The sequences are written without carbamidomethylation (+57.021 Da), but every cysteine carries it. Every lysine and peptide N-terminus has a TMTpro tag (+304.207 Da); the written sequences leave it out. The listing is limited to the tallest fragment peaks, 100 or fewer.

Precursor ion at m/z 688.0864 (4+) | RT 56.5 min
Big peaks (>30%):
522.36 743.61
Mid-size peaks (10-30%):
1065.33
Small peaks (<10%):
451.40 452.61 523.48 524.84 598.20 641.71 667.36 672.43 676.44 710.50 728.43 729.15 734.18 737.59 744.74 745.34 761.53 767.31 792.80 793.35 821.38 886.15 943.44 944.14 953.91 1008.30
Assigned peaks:
451.40: y1
522.36: y2
523.48: y2 13C
524.84: b6++
598.20: b7++
886.15: b13++
1065.33: b16++
Shortlist:
#1 HFQDSEFSSSQGEDENVAK	very strong
Modified residues: only the fixed ones
Precursor mass error: +1.5 ppm
Bonds covered: 6 of 18

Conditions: This sample is of Mus musculus origin. Cleaved with trypsin. Instrument used: Orbitrap Eclipse. Fragmentation used: CID. MS2 resolution: low (0.5 m/z tolerance).